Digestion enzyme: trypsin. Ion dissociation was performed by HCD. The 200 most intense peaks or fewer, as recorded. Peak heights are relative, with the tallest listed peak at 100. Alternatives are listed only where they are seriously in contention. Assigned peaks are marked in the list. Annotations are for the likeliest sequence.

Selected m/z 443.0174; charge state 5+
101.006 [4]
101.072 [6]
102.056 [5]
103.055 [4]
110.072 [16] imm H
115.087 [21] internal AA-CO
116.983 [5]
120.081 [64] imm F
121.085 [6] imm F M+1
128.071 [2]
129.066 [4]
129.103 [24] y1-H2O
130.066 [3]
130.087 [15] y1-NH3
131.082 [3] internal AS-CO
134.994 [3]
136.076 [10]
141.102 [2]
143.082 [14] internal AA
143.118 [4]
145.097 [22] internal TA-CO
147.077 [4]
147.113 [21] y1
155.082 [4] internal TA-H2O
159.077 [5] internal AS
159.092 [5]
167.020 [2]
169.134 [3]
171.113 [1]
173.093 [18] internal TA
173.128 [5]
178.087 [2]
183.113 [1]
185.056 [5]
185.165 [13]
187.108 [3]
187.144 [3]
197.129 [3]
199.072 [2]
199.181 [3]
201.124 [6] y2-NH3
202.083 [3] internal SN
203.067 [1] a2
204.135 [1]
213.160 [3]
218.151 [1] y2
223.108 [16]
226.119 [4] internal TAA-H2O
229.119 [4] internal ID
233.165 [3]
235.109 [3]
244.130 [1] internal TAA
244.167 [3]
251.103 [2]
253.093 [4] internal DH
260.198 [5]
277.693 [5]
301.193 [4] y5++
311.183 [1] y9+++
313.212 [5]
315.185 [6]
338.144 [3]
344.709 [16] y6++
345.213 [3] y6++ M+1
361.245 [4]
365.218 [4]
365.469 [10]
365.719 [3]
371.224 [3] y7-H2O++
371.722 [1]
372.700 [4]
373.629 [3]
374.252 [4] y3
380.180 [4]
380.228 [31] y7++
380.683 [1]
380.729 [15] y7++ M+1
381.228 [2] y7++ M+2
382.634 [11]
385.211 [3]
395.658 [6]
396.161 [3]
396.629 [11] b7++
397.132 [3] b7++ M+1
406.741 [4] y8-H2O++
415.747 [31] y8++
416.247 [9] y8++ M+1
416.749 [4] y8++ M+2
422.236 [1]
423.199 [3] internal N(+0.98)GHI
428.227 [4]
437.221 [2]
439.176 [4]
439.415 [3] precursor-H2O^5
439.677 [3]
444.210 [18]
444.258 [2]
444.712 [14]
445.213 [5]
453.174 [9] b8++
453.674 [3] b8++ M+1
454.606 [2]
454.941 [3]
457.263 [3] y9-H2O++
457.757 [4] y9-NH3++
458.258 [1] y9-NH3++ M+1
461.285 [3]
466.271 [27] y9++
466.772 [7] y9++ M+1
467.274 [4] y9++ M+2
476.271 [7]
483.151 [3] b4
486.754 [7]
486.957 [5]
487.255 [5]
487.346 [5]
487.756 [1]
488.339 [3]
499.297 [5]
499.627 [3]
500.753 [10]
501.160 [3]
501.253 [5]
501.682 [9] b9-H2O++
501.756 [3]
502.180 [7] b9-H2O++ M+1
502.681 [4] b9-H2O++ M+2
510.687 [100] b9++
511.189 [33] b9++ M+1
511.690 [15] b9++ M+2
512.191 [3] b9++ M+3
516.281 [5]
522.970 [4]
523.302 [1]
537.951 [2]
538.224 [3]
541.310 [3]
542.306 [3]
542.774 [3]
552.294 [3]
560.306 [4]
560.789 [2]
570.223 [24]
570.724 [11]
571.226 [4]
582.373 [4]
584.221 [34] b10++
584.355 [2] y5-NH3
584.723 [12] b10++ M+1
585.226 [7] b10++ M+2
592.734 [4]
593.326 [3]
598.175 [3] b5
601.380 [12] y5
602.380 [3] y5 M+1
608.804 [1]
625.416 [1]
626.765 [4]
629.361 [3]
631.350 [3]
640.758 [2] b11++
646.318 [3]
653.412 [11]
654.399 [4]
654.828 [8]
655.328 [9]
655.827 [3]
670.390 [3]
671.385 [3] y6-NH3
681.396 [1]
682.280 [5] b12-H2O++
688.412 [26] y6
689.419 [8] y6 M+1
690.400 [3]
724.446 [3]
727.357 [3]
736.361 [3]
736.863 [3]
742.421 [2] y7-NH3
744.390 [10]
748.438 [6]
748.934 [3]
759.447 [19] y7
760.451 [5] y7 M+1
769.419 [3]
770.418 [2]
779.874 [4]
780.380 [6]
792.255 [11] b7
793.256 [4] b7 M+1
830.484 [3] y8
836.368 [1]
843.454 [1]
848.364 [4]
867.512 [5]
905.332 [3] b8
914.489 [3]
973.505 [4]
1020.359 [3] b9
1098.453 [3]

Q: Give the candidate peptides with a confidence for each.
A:
1) DDDHN(+0.98)GHIDFITAASNLRAK (secure, 99%)

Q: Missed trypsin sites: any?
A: 1 missed: after R18.